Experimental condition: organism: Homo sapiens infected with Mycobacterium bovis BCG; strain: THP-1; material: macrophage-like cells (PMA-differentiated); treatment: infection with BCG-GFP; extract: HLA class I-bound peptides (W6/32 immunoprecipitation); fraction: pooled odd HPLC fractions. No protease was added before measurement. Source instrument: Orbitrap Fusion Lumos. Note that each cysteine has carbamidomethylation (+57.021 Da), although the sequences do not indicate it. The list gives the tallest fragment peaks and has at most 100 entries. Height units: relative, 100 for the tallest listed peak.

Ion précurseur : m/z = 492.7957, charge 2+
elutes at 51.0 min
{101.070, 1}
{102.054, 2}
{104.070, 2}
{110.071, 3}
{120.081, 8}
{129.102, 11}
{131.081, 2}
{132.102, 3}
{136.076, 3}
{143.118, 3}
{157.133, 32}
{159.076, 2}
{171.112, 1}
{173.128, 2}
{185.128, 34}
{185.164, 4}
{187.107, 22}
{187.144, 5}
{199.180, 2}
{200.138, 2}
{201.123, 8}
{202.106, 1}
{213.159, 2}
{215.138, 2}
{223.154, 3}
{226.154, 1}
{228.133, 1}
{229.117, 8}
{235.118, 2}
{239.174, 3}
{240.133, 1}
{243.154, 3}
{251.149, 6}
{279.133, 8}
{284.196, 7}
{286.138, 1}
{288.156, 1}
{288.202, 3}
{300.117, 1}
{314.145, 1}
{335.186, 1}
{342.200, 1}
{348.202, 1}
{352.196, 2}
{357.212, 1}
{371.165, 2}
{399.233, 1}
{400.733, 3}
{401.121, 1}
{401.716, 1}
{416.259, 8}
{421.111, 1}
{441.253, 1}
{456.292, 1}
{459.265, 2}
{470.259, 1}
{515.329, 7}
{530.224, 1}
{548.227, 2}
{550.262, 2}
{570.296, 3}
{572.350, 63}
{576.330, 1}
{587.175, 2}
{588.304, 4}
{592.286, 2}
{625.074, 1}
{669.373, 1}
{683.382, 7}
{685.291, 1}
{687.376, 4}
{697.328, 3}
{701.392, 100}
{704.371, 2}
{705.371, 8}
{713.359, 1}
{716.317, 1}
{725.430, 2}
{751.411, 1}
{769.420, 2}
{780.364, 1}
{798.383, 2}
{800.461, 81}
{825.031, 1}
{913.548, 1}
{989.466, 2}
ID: ALVEGVQRL
Reliability: firm
Modified residues: none; Elemental formula: C43H77N13O13; Precursor error: +0.5 ppm; Intensity explained: 70%; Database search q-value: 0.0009; Stretches of unproven order: none
Explained peaks: immonium Q = 101.07 | immonium E = 102.05 | y1+ = 132.10 | a2+ = 157.13 | b2+ = 185.13 | int. LV-CO = 185.16 | int. VQ-CO = 200.14 | int. VE-CO = 201.12 | int. LV = 213.16 | int. VQ = 228.13 | int. VE = 229.12 | b3+ = 284.20 | int. VEG = 286.14 | y2+ = 288.20 | int. LVE = 342.20 | y3-NH3+ = 399.23 | y7++ = 400.73 | y3+ = 416.26 | int. GVQR = 441.25 | b5+ = 470.26 | y4+ = 515.33 | y5+ = 572.35 | y6-H2O+ = 683.38 | y6+ = 701.39 | y7+ = 800.46 | y8+ = 913.55